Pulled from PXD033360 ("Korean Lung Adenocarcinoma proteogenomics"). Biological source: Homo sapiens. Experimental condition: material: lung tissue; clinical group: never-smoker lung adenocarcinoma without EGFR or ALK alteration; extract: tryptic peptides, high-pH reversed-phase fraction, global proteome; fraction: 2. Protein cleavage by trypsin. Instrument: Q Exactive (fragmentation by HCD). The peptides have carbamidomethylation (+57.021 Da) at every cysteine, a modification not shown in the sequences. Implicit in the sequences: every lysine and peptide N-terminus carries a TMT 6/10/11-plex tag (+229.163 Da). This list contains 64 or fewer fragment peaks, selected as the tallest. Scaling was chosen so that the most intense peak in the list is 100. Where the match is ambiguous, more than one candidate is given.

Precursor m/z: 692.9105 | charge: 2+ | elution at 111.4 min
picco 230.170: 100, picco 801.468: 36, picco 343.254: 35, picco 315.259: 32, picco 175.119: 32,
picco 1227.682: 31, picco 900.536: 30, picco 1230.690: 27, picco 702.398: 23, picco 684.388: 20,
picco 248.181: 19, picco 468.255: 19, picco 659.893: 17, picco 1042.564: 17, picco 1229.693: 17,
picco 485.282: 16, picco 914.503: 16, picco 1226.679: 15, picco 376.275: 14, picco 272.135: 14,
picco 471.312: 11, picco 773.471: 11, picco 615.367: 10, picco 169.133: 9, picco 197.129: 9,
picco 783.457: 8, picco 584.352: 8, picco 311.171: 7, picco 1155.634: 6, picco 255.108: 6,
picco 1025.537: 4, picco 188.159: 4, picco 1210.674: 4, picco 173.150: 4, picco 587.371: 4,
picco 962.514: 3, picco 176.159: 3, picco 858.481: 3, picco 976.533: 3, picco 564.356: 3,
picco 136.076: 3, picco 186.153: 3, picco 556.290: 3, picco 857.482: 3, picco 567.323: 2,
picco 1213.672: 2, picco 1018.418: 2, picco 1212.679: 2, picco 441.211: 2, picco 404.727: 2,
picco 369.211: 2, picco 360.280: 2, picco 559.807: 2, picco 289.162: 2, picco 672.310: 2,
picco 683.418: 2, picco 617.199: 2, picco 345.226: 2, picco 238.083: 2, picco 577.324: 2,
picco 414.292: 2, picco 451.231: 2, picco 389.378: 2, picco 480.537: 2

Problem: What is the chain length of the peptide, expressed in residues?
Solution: The peptide has 11 residues.

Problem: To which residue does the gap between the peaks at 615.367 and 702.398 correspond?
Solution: Observed difference: 87.031. Matching residue: serine (S). Residue mass: 87.032.

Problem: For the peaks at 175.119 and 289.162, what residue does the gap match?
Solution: Gap of 114.043 observed, consistent with residue mass 114.043 for asparagine (N).

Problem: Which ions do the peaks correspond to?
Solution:
230.170  whole tag
801.468  b6
343.254  b1
315.259  a1
175.119  y1
900.536  b7
702.398  b5
468.255  y4-NH3
1042.564  y10
485.282  y4
914.503  y9
272.135  y2-NH3
471.312  b2
773.471  a6
615.367  b4
169.133  int VP-CO
197.129  int VP
783.457  b6-H2O
584.352  y5
311.171  int PVN
1025.537  y10-NH3
587.371  a4
857.482  y8
567.323  y5-NH3
289.162  y2
683.418  y6

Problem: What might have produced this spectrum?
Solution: LQGSSVVPVNR
Reliability: 99%

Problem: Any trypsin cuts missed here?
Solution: No missed sites.

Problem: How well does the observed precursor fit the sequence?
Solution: The m/z should be 692.9091 in theory, so the error is +2.0 ppm.